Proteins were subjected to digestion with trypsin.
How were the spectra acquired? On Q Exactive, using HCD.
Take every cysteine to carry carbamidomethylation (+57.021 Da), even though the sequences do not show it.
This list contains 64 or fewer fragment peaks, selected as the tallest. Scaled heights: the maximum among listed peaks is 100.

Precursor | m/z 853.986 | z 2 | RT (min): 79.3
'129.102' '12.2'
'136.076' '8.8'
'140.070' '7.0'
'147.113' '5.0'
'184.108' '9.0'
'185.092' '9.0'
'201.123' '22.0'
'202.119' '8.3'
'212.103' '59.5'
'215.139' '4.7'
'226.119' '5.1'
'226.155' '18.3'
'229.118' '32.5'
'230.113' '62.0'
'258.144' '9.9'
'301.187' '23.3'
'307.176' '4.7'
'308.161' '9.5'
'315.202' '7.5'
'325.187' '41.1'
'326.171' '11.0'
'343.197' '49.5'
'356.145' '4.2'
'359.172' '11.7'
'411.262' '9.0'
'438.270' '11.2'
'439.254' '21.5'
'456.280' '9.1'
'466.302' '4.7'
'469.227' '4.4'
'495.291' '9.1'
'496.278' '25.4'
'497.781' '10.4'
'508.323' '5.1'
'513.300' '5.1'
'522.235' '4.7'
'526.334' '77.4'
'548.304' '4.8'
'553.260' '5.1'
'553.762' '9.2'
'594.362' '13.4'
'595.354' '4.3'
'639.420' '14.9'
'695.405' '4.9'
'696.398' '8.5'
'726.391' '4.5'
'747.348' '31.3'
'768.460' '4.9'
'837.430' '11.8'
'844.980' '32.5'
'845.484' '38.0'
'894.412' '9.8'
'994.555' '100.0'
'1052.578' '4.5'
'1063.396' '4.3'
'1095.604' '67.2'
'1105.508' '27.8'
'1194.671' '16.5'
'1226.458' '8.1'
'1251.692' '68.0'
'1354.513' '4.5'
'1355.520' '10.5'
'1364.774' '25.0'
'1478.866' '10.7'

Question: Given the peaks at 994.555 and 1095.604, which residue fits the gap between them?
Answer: Subtraction gives 101.049, which matches the residue mass of threonine (T) (101.048).

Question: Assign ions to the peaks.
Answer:
ion	m/z
y1-H2O	129.102
y1	147.113
int. VT	201.123
a2	202.119
b2-H2O	212.103
int. TL	215.139
y2-H2O	226.155
b2	230.113
int. GVT	258.144
y3	301.187
a3	315.202
b3-H2O	325.187
b3-NH3	326.171
b3	343.197
int. PEE	356.145
b4-H2O	438.270
b4-NH3	439.254
b4	456.280
int. PEEL	469.227
b5-H2O	495.291
b5-NH3	496.278
y9(2+)	497.781
b5	513.300
y5	526.334
y10(2+)	548.304
b6-H2O	594.362
y6	639.420
b7-H2O	695.405
b7-NH3	696.398
y7	768.460
precursor-H2O(2+)	844.980
precursor-H2O(2+) iso1	845.484
y9	994.555
y10	1095.604
y11	1194.671
y12	1251.692
y13	1364.774

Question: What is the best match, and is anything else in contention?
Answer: QTLLGVTPEELPKGPK (confident)

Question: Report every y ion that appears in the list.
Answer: y1, y3, y5, y6, y7, y9, y10, y11, y12 and y13.

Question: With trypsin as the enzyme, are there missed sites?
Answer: Missed after K13; count 1.

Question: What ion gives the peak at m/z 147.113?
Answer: Ion: y1. m/z: 147.113. Corresponds to the last residue (K), charge 1+.

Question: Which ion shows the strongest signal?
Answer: The ion at m/z 994.555 is y9, corresponding to the last 9 residues (PEELPKGPK), charge 1+.